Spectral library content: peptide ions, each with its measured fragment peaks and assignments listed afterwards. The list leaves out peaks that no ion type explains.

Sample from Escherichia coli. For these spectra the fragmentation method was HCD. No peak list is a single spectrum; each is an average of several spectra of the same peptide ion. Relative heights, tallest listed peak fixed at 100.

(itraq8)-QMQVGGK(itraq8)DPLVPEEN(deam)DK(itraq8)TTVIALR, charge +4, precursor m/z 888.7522
m/z 101.071, Int. 7.2 (imm. Q)
m/z 104.053, Int. 7.4 (imm. M)
m/z 157.098, Int. 7.3 (internal-VG)
m/z 175.119, Int. 38.5 (y1)
m/z 183.150, Int. 14.5 (internal-PL-CO)
m/z 199.110, Int. 5.5 (internal-PE-CO)
m/z 211.145, Int. 26.8 (internal-PL)
m/z 227.103, Int. 8.9 (internal-PE)
m/z 288.203, Int. 9.3 (y2)
m/z 305.211, Int. 21.9 (intact tag)
m/z 310.215, Int. 5.8 (internal-PLV)
m/z 326.174, Int. 5.9 (internal-DPL)
m/z 359.241, Int. 10.6 (y3)
m/z 433.269, Int. 47.1 (b1)
m/z 471.175, Int. 4.7 (internal-PEEN(deam))
m/z 472.328, Int. 8.1 (y4)
m/z 564.314, Int. 13.9 (b2)
m/z 603.399, Int. 29.1 (y8++)
m/z 660.911, Int. 36.5 (y9++)
m/z 662.371, Int. 9.4 (internal-GGK(itraq8)D)
m/z 669.399, Int. 9.0 (b7++)
m/z 672.447, Int. 5.7 (y6)
m/z 692.369, Int. 22.2 (b3)
m/z 718.416, Int. 16.0 (y10++)
m/z 726.907, Int. 100.0 (b8++)
m/z 773.497, Int. 9.1 (y7)
m/z 774.490, Int. 4.8 (y7 13C)
m/z 782.949, Int. 4.8 (y11++)
m/z 783.455, Int. 5.4 (y11++ 13C)
m/z 791.437, Int. 13.5 (b4)
m/z 831.975, Int. 18.2 (b10++)
m/z 848.460, Int. 5.0 (b5)
m/z 881.512, Int. 27.3 (b11++)
m/z 884.497, Int. 5.2 (p-NH3++++)
m/z 895.995, Int. 61.8 (y13++)
m/z 905.485, Int. 8.0 (b6)
m/z 945.530, Int. 7.4 (y14++)
m/z 1050.599, Int. 37.9 (y16++)
m/z 1205.792, Int. 5.4 (y8)
m/z 1320.820, Int. 4.9 (y9)
m/z 1452.791, Int. 5.4 (b8)
m/z 1790.979, Int. 24.3 (y13)
ID confidence: high

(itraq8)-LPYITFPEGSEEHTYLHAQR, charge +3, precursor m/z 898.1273
m/z 101.072, Int. 10.6 (imm. Q)
m/z 102.056, Int. 8.8 (imm. E)
m/z 110.072, Int. 60.8 (imm. H)
m/z 136.077, Int. 17.0 (imm. Y)
m/z 158.094, Int. 4.3 (y1-NH3)
m/z 175.120, Int. 38.8 (y1)
m/z 284.126, Int. 4.3 (internal-PEG)
m/z 303.179, Int. 4.3 (y2)
m/z 305.211, Int. 33.0 (intact tag)
m/z 374.214, Int. 18.6 (y3)
m/z 390.302, Int. 14.8 (a1)
m/z 418.297, Int. 100.0 (b1)
m/z 475.258, Int. 5.3 (internal-PYIT)
m/z 511.278, Int. 13.1 (y4)
m/z 624.365, Int. 7.9 (y5)
m/z 678.415, Int. 14.6 (b3)
m/z 787.425, Int. 11.0 (y6)
m/z 791.493, Int. 6.2 (b4)
m/z 818.372, Int. 5.1 (y14-H2O++)
m/z 827.391, Int. 9.2 (y14++)
m/z 888.478, Int. 13.5 (y7)
m/z 1025.531, Int. 10.6 (y8)
m/z 1427.660, Int. 8.1 (y12)
m/z 1653.774, Int. 24.0 (y14)
ID confidence: high

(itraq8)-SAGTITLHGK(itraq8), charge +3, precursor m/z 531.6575
m/z 110.072, Int. 100.0 (imm. H)
m/z 305.211, Int. 11.0 (intact tag)
m/z 323.204, Int. 15.9 (y3++)
m/z 392.243, Int. 6.2 (b1)
m/z 445.268, Int. 13.2 (b2-H2O)
m/z 451.317, Int. 18.6 (y1)
m/z 463.281, Int. 5.3 (b2)
m/z 502.290, Int. 5.2 (b3-H2O)
m/z 508.339, Int. 31.1 (y2)
m/z 520.302, Int. 8.1 (b3)
m/z 593.358, Int. 3.5 (a4)
m/z 603.340, Int. 8.5 (b4-H2O)
m/z 621.351, Int. 17.8 (b4)
m/z 645.399, Int. 13.6 (y3)
m/z 716.429, Int. 2.9 (b5-H2O)
m/z 734.436, Int. 7.1 (b5)
m/z 817.472, Int. 9.5 (b6-H2O)
m/z 835.484, Int. 8.0 (b6)
m/z 859.533, Int. 2.2 (y5)
m/z 930.554, Int. 2.1 (b7-H2O)
m/z 948.568, Int. 3.1 (b7)
ID confidence: high

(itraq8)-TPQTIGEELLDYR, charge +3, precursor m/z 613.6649
m/z 101.071, Int. 7.9 (imm. Q)
m/z 102.056, Int. 25.4 (imm. E)
m/z 136.076, Int. 16.9 (imm. Y)
m/z 158.093, Int. 4.5 (y1-NH3)
m/z 159.077, Int. 8.3 (internal-GE-CO)
m/z 171.113, Int. 3.7 (internal-IG)
m/z 175.120, Int. 24.6 (y1)
m/z 187.072, Int. 15.9 (internal-GE)
m/z 187.144, Int. 10.9 (internal-TI-CO)
m/z 215.139, Int. 6.1 (internal-TI)
m/z 226.119, Int. 21.0 (internal-PQ)
m/z 241.082, Int. 5.9 (internal-EE-H2O)
m/z 259.094, Int. 76.1 (internal-EE)
m/z 305.211, Int. 15.0 (intact tag)
m/z 309.156, Int. 21.9 (internal-PQT-H2O)
m/z 316.114, Int. 8.9 (internal-GEE)
m/z 321.155, Int. 7.2 (y2-NH3)
m/z 327.167, Int. 8.9 (internal-PQT)
m/z 338.183, Int. 100.0 (y2)
m/z 406.258, Int. 85.3 (b1)
m/z 453.211, Int. 11.9 (y3)
m/z 566.292, Int. 9.8 (y4)
m/z 603.376, Int. 3.5 (a3)
m/z 631.370, Int. 16.0 (b3)
m/z 679.379, Int. 15.6 (y5)
m/z 714.407, Int. 18.3 (b4-H2O)
m/z 732.416, Int. 15.8 (b4)
m/z 808.419, Int. 11.7 (y6)
m/z 937.458, Int. 5.2 (y7)
m/z 994.487, Int. 45.5 (y8)
m/z 1107.570, Int. 8.1 (y9)
ID confidence: high

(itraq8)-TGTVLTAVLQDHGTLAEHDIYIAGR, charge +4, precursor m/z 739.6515
m/z 101.072, Int. 19.9 (imm. Q)
m/z 102.056, Int. 8.8 (imm. E)
m/z 110.072, Int. 100.0 (imm. H)
m/z 136.077, Int. 16.3 (imm. Y)
m/z 158.094, Int. 7.7 (y1-NH3)
m/z 175.120, Int. 32.5 (y1)
m/z 232.142, Int. 5.7 (y2)
m/z 303.180, Int. 9.1 (y3)
m/z 305.212, Int. 14.4 (intact tag)
m/z 416.267, Int. 8.3 (y4)
m/z 546.320, Int. 12.3 (b3-H2O)
m/z 564.326, Int. 29.8 (b3)
m/z 579.329, Int. 17.1 (y5)
m/z 663.398, Int. 26.1 (b4)
m/z 692.417, Int. 18.5 (y6)
m/z 708.364, Int. 6.9 (y13++)
m/z 755.398, Int. 5.1 (b19+++)
m/z 776.489, Int. 9.6 (b5)
m/z 776.899, Int. 7.0 (y14++)
m/z 777.401, Int. 8.2 (y14++ 13C)
m/z 807.442, Int. 17.3 (y7)
m/z 859.520, Int. 6.5 (b6-H2O)
m/z 930.548, Int. 9.9 (b7-H2O)
m/z 944.504, Int. 7.8 (y8)
m/z 948.573, Int. 10.9 (b7)
m/z 954.980, Int. 5.2 (y17++)
m/z 1047.630, Int. 5.1 (b8)
m/z 1073.552, Int. 7.4 (y9)
m/z 1144.584, Int. 8.8 (y10)
m/z 1145.573, Int. 5.1 (y10 13C)
m/z 1415.740, Int. 7.3 (y13)
ID confidence: high